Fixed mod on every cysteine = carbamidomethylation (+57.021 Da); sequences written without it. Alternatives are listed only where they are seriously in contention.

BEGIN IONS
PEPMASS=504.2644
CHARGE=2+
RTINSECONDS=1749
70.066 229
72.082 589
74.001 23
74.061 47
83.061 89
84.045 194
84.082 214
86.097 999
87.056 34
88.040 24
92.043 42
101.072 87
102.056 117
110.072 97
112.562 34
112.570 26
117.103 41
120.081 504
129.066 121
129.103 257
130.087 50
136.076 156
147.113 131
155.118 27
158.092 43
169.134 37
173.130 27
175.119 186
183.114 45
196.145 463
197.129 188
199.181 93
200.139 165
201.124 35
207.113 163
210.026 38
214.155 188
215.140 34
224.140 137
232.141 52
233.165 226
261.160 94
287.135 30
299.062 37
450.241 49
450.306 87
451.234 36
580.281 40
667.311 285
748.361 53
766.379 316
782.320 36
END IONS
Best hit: QIVSEM[+31.9898]LR
Assignment confidence: very likely, 90%
PTMs: dioxidation on M6
Mass error: +2.5 ppm
Explained intensity: 45%
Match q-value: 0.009
From protein: AP-2 complex subunit alpha-1 (AP2A1, O95782)
Location: 404-411
Protein's organism: Homo sapiens
Measured neutral mass: 1006.514 Da
Assignments: 72.082 (imm(V)), 84.045 (imm(E-H2O)), 86.097 (imm(L/I)), 101.072 (a1), 102.056 (imm(E)), 158.092 (y1-NH3), 175.119 (y1), 214.155 (a2), 224.140 (b2-H2O), 451.234 (y3), 580.281 (y4), 667.311 (y5), 748.361 (y6-H2O), 766.379 (y6)

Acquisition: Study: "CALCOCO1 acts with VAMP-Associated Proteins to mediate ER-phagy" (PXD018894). Biological source: Homo sapiens. Sample conditions: strain: Flp-In T-REx HEK293; material: cell lysate; genotype: stable expression of EGFP-CALCOCO1; treatment: bait: EGFP-CALCOCO1; extract: GFP immunoprecipitate. Protease for the digest: trypsin. For these measurements the instrument was Q Exactive and fragmentation was done by HCD.